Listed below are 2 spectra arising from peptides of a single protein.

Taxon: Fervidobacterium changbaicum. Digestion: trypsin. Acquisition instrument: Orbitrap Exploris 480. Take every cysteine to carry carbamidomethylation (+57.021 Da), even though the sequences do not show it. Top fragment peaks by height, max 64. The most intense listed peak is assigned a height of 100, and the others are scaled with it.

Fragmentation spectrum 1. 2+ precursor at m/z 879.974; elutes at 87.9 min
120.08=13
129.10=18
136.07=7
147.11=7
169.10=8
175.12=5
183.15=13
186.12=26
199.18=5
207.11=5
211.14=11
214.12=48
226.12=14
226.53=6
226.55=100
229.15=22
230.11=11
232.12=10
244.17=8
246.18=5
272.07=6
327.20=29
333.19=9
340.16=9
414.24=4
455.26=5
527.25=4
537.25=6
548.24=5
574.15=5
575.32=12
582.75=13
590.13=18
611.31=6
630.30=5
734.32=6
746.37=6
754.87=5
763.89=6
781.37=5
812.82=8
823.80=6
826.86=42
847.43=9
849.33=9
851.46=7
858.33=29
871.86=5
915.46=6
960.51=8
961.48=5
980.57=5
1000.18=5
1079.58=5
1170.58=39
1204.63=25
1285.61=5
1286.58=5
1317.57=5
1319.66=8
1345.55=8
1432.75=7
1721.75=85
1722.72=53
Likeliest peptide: NVIIDPFITGNPAYPK
Confidence in the match: almost certain
Other possibilities: nothing close
Annotation: 214.12 = b_2, 327.20 = b_3, 186.12 = a_2, 1204.63 = y_11, 129.10 = y_1-H2O, 120.08 = immonium F, 575.32 = y_5, 847.43 = y_8, 340.16 = internal GNPA, 1319.66 = y_12, 244.17 = y_2, 960.51 = y_9, 147.11 = y_1, 1432.75 = y_13, 136.07 = immonium Y

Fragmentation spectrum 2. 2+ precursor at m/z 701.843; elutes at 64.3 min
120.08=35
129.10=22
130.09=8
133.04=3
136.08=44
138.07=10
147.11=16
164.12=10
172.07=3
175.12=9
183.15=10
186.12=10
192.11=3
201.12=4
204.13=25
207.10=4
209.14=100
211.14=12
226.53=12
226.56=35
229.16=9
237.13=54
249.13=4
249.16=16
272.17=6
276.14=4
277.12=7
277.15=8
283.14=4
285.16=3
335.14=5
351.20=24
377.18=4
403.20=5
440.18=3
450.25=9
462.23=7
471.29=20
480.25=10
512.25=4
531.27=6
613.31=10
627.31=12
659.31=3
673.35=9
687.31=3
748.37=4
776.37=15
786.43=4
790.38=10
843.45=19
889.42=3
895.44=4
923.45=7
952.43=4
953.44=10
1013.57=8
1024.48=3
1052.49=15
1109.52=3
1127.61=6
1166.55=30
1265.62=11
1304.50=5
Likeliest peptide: HVGGVYYFEFGK
Confidence in the match: almost certain
Other possibilities: nothing close
Annotation: 209.14 = a_2, 237.13 = b_2, 136.08 = immonium Y, 120.08 = immonium F, 1166.55 = y_10, 204.13 = y_2, 351.20 = y_3, 129.10 = y_1-H2O, 147.11 = y_1, 776.37 = b_7, 1052.49 = b_9, 627.31 = y_5, 1265.62 = y_11, 613.31 = b_6, 186.12 = y_2-H2O, 953.44 = y_7, 480.25 = y_4, 790.38 = y_6, 450.25 = b_5, 130.09 = y_1-NH3, 462.23 = y_4-H2O, 277.12 = internal FE, 923.45 = b_8, 276.14 = b_3-H2O, 377.18 = internal GGVY, 895.44 = a_8, 1024.48 = a_9, 440.18 = internal YFE

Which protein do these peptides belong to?
UPF0173 metal-dependent hydrolase CBS1_01450 (CBS1_01450, A0ABX5QQ28).

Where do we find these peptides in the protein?
NVIIDPFITGNPAYPK (21-36), HVGGVYYFEFGK (91-102).

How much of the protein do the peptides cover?
28 out of 228 residues (12%).